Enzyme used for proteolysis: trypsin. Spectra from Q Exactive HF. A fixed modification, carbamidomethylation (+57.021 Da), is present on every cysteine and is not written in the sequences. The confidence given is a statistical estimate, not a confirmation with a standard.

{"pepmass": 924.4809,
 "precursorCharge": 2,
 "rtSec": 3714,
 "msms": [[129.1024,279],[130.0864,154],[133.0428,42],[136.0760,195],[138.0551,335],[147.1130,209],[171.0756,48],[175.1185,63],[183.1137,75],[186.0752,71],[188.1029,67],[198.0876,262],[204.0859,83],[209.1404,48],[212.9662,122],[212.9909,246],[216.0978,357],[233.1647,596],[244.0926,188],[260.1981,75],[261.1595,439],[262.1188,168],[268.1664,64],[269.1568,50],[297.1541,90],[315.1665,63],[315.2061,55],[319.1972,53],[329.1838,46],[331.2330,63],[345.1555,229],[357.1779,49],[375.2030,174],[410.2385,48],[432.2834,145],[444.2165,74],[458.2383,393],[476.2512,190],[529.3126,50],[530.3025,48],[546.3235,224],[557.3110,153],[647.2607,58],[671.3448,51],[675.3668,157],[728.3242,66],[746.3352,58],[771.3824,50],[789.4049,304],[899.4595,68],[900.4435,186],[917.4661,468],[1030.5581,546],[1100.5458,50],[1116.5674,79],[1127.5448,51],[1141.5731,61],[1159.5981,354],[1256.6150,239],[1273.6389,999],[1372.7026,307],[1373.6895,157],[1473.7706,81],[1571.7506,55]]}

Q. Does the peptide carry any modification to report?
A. No, none to report.

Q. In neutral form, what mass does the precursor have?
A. Evaluating 2 × (m/z − 1.00728) gives 1846.947 Da.

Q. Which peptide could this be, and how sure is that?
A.
1. LFNTVNEIQNENTALK - 99%

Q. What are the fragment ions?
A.
* 147.1130 = y1
* 260.1981 = y2
* 331.2330 = y3
* 432.2834 = y4
* 546.3235 = y5
* 675.3668 = y6
* 789.4049 = y7
* 917.4661 = y8
* 1030.5581 = y9
* 1159.5981 = y10
* 1273.6389 = y11
* 1372.7026 = y12
* 1473.7706 = y13
* 261.1595 = b2
* 375.2030 = b3
* 476.2512 = b4
* 129.1024 = y1-H2O
* 130.0864 = y1-NH3
* 899.4595 = y8-H2O
* 900.4435 = y8-NH3
* 1141.5731 = y10-H2O
* 1256.6150 = y11-NH3
* 458.2383 = b4-H2O
* 557.3110 = b5-H2O
* 671.3448 = b6-H2O
* 1571.7506 = b14-NH3
* 233.1647 = a2
* 188.1029 = int. NT-CO
* 198.0876 = int. NT-H2O
* 216.0978 = int. NT
* 244.0926 = int. NE
* 262.1188 = int. FN
* 297.1541 = int. NTV-H2O
* 315.1665 = int. NTV
* 357.1779 = int. NEI

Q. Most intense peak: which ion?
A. The signal at m/z 1273.6389 corresponds to y11, namely the last 11 residues (NEIQNENTALK), charge 1+.

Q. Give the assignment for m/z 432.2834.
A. m/z 432.2834 is y4: the last 4 residues (TALK), charge 1+.